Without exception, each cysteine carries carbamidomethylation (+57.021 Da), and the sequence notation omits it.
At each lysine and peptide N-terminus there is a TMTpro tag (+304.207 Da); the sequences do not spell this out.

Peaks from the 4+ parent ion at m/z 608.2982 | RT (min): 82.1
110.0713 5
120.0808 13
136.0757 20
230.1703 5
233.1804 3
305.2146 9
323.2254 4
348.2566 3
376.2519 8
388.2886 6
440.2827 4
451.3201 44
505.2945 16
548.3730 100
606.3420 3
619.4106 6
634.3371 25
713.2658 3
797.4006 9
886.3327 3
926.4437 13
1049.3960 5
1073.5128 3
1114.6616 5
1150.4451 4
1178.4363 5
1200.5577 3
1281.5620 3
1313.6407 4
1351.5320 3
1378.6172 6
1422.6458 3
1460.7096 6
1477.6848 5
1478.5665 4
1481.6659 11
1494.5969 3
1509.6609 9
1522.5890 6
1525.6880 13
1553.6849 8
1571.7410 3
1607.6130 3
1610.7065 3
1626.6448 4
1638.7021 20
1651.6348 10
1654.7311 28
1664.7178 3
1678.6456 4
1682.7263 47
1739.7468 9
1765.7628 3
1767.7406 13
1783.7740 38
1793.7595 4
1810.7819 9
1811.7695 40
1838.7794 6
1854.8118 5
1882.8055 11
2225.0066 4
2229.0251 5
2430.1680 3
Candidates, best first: unidentified
Measured neutral mass: 2429.164 Da

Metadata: The sample is from Rattus norvegicus. Recorded for this sample: material: hippocampus; time: aged (70 weeks old at start); tmt mix: ethanol gavage and water gavage rats; fraction: 15. Protein digestion was performed with trypsin. What were the spectra measured on? Q Exactive HF.